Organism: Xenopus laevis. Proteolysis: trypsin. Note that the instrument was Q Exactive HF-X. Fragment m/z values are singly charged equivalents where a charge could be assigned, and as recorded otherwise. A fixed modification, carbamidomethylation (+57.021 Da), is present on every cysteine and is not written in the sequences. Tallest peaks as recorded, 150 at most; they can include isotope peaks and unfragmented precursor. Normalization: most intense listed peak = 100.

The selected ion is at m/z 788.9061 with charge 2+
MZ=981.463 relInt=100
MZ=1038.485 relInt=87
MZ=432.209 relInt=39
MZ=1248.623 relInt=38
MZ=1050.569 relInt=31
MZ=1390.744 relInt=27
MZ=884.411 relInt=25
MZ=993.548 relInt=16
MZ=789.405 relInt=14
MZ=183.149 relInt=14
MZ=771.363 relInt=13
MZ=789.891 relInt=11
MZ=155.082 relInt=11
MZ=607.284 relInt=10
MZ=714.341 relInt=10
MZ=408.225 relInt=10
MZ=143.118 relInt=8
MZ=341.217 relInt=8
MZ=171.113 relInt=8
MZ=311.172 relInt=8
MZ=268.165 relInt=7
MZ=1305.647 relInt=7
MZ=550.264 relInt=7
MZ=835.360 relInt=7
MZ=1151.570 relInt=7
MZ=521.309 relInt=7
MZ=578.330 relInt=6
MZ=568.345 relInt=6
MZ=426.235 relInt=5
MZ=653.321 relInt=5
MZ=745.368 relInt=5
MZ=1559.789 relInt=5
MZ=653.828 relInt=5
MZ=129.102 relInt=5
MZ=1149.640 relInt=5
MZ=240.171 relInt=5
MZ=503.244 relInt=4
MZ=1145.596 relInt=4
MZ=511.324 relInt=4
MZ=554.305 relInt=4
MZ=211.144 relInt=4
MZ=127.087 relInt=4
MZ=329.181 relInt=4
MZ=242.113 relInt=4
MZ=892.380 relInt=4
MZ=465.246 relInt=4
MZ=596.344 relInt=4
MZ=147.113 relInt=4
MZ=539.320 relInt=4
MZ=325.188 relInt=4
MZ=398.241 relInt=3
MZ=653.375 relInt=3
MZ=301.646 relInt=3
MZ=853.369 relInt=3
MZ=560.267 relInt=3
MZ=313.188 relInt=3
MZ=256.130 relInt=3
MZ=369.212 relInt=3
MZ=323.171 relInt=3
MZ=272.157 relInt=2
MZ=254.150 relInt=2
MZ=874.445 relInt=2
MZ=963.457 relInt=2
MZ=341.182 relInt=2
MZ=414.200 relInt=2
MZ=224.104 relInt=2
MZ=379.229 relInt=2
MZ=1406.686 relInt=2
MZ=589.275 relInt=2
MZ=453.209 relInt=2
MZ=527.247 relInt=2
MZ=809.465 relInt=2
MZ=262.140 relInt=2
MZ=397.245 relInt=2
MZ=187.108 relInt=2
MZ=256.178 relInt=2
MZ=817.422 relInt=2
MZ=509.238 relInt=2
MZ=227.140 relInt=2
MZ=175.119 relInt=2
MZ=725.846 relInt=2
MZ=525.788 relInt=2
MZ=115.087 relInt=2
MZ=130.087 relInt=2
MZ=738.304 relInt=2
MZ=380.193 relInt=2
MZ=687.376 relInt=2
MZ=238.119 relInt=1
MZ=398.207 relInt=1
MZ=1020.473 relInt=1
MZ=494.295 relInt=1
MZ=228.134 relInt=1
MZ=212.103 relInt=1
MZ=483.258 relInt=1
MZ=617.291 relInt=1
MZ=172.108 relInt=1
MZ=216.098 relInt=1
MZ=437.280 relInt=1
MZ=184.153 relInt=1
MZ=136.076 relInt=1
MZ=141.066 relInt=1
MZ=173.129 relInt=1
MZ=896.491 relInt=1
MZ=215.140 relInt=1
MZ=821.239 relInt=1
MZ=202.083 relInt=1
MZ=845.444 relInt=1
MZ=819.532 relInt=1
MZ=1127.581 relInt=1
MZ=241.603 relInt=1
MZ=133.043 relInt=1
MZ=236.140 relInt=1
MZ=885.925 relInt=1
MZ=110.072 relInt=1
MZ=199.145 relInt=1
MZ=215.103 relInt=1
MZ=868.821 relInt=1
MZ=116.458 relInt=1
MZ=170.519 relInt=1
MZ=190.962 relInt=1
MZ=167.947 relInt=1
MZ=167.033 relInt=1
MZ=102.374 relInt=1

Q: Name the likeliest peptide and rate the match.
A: {"GEPGSVGPSGVVGPAGPR": "99%"}

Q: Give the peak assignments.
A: 175.119: y1, 224.104: int. PGS-H2O, 242.113: int. PGS, 254.150: int. VGP, 256.130: a3, 313.188: int. GVVG, 323.171: int. PAGP, 325.188: int. VGPA, 341.182: int. PGSV, 398.207: int. PGSVG, 509.238: b6-H2O, 525.788: y12(2+), 527.247: b6, 554.305: y6, 653.375: y7, 809.465: y9, 896.491: y10, 993.548: y11, 1050.569: y12, 1149.640: y13, 1248.623: b15, 1305.647: b16, 1390.744: y16

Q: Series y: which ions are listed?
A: y1, y6, y7, y9, y10, y11, y12, y13 and y16.

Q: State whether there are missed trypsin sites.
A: No.